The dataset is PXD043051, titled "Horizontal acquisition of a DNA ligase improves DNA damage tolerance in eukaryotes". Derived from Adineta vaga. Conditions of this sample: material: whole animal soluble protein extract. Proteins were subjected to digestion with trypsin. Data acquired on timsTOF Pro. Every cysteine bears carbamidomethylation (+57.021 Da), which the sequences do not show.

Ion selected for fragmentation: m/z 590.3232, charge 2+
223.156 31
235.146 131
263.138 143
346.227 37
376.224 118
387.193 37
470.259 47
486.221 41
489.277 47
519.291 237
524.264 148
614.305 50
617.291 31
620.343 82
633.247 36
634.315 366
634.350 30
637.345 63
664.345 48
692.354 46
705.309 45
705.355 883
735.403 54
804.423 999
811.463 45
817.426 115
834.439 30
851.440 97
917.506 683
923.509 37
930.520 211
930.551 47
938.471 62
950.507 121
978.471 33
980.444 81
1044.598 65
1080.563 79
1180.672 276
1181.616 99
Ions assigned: [(235.15, "a2"), (263.14, "b2"), (376.22, "b3"), (519.29, "y5"), (617.29, "y6-NH3"), (634.32, "y6"), (705.36, "y7"), (804.42, "y8"), (917.51, "y9"), (1080.56, "y10")]
Top candidate: VYIVADAVSSR, 99%
Formula: C52H86N14O17 | Precursor error: +2.0 ppm | Intensity explained: 63% | Backbone bonds with an ion: 6 of 10 | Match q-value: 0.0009 | Order taken from the database: A7-R11